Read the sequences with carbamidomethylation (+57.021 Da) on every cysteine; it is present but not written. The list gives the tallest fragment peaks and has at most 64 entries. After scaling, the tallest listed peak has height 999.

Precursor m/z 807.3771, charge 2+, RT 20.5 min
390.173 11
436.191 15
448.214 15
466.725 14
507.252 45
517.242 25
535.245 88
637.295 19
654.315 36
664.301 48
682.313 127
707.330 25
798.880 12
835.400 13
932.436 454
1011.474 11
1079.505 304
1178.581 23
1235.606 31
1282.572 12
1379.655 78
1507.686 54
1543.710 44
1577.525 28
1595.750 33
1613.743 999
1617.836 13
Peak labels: 436.191: b5; 466.725: y9^2; 507.252: a6; 517.242: b6-H2O; 535.245: b6; 664.301: b7-H2O; 682.313: b7; 707.330: y7; 798.880: prec-NH3^2; 835.400: y8; 932.436: y9; 1079.505: y10; 1178.581: y11; 1235.606: y12; 1379.655: y14
Proposed sequence: AYGSGVFPQSDATASR (prob. 90%)
Molecular formula: C69H104N20O25 | Intensity explained: 51% | Specificity: one end was not made by the enzyme | Order not fixed by the main ion series: A1-Y2, G3-S4, S10-R16

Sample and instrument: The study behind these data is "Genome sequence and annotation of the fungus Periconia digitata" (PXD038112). This sample is of Periconia digitata origin. Sample details: strain: Y3 (CNCM I-4278); material: mycelium. Proteolysis: trypsin. Acquisition was done on timsTOF Pro.